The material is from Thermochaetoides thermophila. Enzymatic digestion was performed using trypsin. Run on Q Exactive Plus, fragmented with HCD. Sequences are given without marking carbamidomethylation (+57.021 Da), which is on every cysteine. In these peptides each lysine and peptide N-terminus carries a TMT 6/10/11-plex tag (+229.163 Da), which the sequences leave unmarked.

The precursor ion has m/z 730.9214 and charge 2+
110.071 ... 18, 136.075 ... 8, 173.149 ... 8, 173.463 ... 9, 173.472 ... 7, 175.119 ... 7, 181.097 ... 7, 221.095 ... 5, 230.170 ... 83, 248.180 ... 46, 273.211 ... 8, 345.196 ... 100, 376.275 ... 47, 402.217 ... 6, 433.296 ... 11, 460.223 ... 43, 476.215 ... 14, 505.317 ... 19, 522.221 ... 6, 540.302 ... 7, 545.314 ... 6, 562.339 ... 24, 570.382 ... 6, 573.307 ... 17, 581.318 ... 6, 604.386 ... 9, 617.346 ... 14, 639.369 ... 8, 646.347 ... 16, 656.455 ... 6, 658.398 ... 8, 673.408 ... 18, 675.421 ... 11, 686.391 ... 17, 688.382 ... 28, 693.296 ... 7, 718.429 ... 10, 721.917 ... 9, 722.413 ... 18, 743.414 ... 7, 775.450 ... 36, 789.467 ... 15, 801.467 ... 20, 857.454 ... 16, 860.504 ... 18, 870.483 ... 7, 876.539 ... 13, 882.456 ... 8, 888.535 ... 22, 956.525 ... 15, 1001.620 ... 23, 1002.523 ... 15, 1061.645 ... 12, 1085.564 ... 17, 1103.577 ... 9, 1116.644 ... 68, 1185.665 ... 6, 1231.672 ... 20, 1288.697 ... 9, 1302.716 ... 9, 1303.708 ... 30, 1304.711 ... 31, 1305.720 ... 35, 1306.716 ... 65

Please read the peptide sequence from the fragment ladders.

The precursor ion at m/z 730.9214 carries charge 2+, so its neutral mass is 1459.828 Da.

The y series is read from the C-terminus and starts from water plus a proton (19.018):
y1 376.275: +357.257 = K(+229.16)
y2 505.317: +129.042 = E
y3 604.386: +99.069 = V
y4 718.429: +114.043 = N
y5 775.450: +57.021 = G
y6 888.535: +113.085 = L/I
y7 1001.620: +113.085 = L/I
y8 1116.644: +115.024 = D
The last y ion falls 344.19 short of MH+, which corresponds to maybe D, after taking off the terminal +229.16

We read the b series from the N-terminus, starting from a proton (1.007):
b1 345.196: +344.189 = maybe D, after taking off the terminal +229.16
b2 460.223: +115.027 = D
b3 573.307: +113.084 = L/I
b4 686.391: +113.084 = L/I
b5 743.414: +57.023 = G
b6 857.454: +114.040 = N
b7 956.525: +99.071 = V
b8 1085.564: +129.039 = E
From the end of the b ladder to the whole peptide (MH+, less water): 357.26 = K(+229.16)

So far the sequence reads <gap 344.189>DLLGNVEK, with masses in place of the unread parts. I and L are not distinguished.

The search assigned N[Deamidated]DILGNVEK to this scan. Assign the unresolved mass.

344.189: [TMT6plex]-N[Deamidated], 344.190 by calculation
Total: 1459.829 Da calculated, 1459.828 Da from the precursor.

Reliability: 99%
What each peak is:
- 376.275: y1
- 505.317: y2
- 604.386: y3
- 718.429: y4
- 775.450: y5
- 888.535: y6
- 1001.620: y7
- 1116.644: y8
- 345.196: b1
- 460.223: b2
- 573.307: b3
- 686.391: b4
- 743.414: b5
- 857.454: b6
- 956.525: b7
- 1085.564: b8
- 545.314: a3
- 658.398: a4
- 721.917: parent-H2O^2+
- 722.413: parent-NH3^2+
- 230.170: cleaved tag